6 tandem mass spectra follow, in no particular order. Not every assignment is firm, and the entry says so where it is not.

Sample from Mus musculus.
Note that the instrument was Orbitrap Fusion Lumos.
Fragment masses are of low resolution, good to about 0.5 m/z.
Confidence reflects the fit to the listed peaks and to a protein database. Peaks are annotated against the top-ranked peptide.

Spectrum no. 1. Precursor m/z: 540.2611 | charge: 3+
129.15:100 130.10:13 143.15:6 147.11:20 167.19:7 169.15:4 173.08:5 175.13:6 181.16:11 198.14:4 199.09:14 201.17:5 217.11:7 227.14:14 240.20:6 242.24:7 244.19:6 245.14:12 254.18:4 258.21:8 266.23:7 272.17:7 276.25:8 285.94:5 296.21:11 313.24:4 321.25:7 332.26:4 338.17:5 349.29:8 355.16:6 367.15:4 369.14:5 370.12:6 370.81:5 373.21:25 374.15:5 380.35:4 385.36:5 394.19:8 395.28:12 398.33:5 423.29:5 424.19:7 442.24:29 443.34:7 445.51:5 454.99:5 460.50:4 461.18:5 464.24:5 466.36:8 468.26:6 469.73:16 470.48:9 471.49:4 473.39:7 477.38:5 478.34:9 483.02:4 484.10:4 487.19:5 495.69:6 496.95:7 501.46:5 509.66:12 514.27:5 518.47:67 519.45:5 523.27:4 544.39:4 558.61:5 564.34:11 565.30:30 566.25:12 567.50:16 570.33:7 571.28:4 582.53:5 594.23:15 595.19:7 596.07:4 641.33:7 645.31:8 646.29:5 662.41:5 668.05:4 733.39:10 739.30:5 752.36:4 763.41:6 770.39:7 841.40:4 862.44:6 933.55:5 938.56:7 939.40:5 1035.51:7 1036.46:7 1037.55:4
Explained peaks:
y1-H2O: 129.15
y1: 147.11
a2: 217.11
b2-H2O: 227.14
b2: 245.14
y2: 276.25
y3: 373.21
y3 iso1: 374.15
y4-H3PO4: 442.24
y4-H3PO4 iso1: 443.34
y9-H3PO4²⁺: 469.73
y9-H2O²⁺: 509.66
y10-H3PO4²⁺ or y9²⁺: 518.47
b5-H2O: 565.30
b5-H2O iso1: 566.25
y10²⁺: 567.50
y5-H3PO4: 570.33
y6-H3PO4: 641.33
b7-H2O: 733.39
y6: 739.30
y7-H3PO4: 770.39
y8-H3PO4: 841.40
y10-H3PO4: 1035.51
y9: 1036.46
y9 iso1: 1037.55
Proposed peptide: EDIKPPAEAKS[Phospho]PEK (confident)
Calculated monoisotopic mass: 1617.7651 Da
Share of listed intensity explained: 49%

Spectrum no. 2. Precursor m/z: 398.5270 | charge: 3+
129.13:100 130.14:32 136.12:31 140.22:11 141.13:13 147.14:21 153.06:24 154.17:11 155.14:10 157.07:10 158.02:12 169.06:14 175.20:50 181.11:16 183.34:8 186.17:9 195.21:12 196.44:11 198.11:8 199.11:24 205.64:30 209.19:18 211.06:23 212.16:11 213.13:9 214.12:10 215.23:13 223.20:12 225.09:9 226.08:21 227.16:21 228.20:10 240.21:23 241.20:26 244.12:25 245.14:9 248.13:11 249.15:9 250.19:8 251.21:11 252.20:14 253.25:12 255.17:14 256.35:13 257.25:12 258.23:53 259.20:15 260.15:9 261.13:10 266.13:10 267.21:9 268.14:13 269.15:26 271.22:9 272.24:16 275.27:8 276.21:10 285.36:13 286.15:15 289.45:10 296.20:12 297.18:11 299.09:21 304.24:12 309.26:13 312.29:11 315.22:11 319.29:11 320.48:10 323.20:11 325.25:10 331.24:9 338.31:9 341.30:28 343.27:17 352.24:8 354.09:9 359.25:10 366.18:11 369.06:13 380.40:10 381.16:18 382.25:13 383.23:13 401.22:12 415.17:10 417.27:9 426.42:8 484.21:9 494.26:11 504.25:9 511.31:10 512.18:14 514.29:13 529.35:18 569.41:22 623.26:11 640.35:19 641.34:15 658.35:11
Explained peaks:
y1-H2O: 129.13
y1: 147.14
y2: 244.12
b2: 258.23
y4: 529.35
y5: 658.35
Proposed peptide: TRT[Phospho]PEERPK (fairly confident); alternatively T[Phospho]RTPEERPK (doubtful)
The site of the modification is ambiguous.
Calculated monoisotopic mass: 1192.5602 Da
Share of listed intensity explained: 15%

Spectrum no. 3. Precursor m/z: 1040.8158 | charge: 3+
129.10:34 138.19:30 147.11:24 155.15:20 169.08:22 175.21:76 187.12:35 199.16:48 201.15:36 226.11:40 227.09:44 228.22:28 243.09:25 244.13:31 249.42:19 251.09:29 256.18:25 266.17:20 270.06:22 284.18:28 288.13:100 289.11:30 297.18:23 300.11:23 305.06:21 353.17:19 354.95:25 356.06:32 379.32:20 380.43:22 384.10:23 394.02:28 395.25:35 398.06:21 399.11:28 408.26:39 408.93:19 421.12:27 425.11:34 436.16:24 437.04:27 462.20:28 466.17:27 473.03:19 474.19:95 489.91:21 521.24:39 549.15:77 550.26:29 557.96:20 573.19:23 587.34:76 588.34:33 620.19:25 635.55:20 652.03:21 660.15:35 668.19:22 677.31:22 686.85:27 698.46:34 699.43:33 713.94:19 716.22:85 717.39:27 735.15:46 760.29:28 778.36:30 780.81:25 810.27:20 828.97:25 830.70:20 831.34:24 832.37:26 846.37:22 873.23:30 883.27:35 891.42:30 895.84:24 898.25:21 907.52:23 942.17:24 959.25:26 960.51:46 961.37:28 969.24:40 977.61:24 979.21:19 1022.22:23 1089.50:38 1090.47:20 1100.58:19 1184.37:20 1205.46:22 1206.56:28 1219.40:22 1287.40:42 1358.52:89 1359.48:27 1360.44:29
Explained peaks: no assignments
Proposed peptide: none found

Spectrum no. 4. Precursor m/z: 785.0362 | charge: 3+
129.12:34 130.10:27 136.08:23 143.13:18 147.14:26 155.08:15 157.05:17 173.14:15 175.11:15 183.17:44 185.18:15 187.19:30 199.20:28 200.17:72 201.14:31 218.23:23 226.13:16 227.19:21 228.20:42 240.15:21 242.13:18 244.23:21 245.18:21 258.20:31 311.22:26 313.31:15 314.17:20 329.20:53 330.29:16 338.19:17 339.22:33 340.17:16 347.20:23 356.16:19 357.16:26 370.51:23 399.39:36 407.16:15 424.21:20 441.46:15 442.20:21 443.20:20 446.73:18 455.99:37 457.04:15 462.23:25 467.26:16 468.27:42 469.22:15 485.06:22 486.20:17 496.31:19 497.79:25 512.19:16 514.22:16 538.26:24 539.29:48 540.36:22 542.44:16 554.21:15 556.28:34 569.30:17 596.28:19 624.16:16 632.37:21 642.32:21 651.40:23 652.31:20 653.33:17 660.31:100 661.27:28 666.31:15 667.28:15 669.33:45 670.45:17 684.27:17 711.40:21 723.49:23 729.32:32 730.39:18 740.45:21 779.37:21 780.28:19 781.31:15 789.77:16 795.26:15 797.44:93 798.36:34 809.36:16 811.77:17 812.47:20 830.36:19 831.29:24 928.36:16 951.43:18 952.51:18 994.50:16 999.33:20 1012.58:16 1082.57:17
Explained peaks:
y1-H2O: 129.12
y1: 147.14
a2 or y2-H2O: 200.17
y2: 218.23
b2: 228.20
y3-H2O: 329.20
b3-H2O: 338.19
b3-NH3: 339.22
y3: 347.20
b3: 356.16
b8²⁺: 399.39
y4: 462.23
b4-H2O: 467.26
b4-NH3: 468.27
b4-NH3 iso1: 469.22
b5-H2O: 538.26
b5-NH3: 539.29
b5-NH3 iso1: 540.36
b5: 556.28
y6-H2O: 642.32
b6-H2O: 651.40
y6: 660.31
y6 iso1: 661.27
b6: 669.33
b6 iso1: 670.45
y7-H3PO4: 729.32
y7-H3PO4 iso1: 730.39
b7: 740.45
b8: 797.44
b8 iso1: 798.36
y7-H2O: 809.36
y8-H3PO4: 830.36
y8: 928.36
y9: 999.33
Proposed peptide: QVQEAIAGISSAAQATS[Phospho]PTDEAK (fairly confident); alternatively QVQEAIAGISSAAQAT[Phospho]SPTDEAK (doubtful)
The site of the modification is ambiguous.
Calculated monoisotopic mass: 2352.0846 Da
Share of listed intensity explained: 46%

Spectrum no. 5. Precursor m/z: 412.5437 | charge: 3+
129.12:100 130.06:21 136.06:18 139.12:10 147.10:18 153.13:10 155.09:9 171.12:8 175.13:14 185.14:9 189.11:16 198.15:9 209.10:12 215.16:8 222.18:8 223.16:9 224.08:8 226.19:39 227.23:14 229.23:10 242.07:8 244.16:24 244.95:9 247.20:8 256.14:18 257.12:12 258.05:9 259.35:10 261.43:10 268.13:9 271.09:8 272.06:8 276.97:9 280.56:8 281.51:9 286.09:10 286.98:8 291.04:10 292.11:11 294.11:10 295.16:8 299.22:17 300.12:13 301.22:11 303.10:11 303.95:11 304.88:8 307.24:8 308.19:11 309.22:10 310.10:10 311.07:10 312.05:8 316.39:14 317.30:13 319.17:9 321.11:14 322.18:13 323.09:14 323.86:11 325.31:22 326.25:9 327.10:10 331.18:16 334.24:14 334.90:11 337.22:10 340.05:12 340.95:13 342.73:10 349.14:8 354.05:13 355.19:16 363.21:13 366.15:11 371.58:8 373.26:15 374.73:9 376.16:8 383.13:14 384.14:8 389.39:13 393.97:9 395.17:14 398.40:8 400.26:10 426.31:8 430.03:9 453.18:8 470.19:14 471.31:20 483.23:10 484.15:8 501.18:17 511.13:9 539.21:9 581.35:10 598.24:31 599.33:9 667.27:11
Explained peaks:
y1-H2O: 129.12
y1: 147.10
y2-H2O: 226.19
y2: 244.16
b5-H3PO4²⁺: 271.09
y7-H3PO4²⁺: 398.40
y3: 400.26
b4: 471.31
y4: 501.18
y5: 598.24
y5 iso1: 599.33
Proposed peptide: [Acetyl]-GDKKS[Phospho]PTRPK (confident)
Calculated monoisotopic mass: 1234.6071 Da
Share of listed intensity explained: 23%

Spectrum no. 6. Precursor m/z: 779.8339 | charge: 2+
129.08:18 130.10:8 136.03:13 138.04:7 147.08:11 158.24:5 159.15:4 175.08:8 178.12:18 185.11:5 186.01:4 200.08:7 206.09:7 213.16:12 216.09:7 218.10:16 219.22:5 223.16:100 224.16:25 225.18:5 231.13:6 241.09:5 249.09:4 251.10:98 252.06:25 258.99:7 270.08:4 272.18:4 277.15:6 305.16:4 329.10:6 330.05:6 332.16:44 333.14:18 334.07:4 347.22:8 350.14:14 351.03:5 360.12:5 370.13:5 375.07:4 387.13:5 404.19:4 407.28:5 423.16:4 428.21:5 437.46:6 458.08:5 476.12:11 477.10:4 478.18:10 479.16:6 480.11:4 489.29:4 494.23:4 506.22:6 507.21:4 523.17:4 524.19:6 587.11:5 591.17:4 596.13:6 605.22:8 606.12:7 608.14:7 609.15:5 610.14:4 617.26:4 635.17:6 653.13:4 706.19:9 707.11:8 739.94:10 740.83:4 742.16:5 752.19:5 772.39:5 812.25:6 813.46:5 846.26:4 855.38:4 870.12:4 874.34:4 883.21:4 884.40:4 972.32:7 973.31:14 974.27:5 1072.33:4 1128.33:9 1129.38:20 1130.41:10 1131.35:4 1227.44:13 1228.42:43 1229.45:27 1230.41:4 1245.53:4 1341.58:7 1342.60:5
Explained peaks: no assignments
Proposed peptide: not identified